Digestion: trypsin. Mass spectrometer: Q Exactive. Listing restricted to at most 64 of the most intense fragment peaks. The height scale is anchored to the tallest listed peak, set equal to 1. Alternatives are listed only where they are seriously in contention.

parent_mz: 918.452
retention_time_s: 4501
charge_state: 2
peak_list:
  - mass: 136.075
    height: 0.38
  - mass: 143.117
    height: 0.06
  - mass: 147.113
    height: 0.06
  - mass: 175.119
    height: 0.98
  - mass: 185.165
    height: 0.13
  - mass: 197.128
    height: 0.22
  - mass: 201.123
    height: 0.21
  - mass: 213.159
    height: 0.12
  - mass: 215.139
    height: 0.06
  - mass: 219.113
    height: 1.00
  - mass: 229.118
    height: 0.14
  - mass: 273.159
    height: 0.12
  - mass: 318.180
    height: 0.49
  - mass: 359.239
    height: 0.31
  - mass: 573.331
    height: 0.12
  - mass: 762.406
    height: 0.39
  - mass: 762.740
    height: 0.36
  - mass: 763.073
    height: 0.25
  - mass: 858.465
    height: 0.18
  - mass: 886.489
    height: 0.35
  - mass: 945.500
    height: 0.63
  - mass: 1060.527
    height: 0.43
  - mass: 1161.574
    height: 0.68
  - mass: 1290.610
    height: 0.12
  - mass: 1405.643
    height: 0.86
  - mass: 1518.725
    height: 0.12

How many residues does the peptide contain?
Residue count: 17.

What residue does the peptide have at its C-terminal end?
It is arginine (R).

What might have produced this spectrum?
FAVLDETDSGLDVDALR
Certainty: confident, 99%
Other candidates: none in contention

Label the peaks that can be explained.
[(175.119, "y1+ +R"), (359.239, "y3+ +AL"), (573.331, "y5+ +VD"), (858.465, "y8+ +GLD"), (945.500, "y9+ +S"), (1060.527, "y10+ +D"), (1161.574, "y11+ +T"), (1290.610, "y12+ +E"), (1405.643, "y13+ +D"), (1518.725, "y14+ +L"), (219.113, "b2+ +FA"), (318.180, "b3+ +V"), (185.165, "internal VL-CO"), (201.123, "internal LD-CO"), (213.159, "internal VL"), (229.118, "internal LD")]

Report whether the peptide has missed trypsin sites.
No missed cleavages.

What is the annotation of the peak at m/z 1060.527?
The peak at m/z 1060.527 is the ion y10+, which here means the last 10 residues (DSGLDVDALR), charge 1+.